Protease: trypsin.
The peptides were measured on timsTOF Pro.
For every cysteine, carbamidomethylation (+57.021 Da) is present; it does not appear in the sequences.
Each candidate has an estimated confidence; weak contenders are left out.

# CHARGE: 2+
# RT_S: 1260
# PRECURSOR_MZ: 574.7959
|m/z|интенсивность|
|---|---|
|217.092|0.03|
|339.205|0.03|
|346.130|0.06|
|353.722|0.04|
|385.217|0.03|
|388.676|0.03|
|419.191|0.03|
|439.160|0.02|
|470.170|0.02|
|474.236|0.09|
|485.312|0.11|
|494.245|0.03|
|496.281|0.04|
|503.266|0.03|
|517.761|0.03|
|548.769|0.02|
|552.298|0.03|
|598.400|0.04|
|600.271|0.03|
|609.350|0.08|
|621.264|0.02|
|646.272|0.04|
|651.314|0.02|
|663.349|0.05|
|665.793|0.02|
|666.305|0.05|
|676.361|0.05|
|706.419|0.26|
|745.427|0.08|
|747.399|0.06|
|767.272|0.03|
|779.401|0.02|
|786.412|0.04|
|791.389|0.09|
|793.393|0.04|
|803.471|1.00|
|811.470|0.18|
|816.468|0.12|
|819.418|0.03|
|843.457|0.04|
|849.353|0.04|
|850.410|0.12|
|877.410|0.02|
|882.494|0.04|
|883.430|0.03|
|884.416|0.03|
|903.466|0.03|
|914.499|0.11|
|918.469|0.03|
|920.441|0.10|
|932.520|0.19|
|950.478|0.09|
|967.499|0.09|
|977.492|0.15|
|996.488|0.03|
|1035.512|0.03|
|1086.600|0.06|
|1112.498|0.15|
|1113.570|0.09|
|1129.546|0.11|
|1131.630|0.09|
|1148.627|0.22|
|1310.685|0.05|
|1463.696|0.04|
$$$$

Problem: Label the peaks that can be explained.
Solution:
496.281,y4
706.419,y6
803.471,y7
932.520,y8
346.130,b3
914.499,y8-H2O
883.430,b8-H2O

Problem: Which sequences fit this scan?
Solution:
1. SEEPPITFTK (prob. 0.99)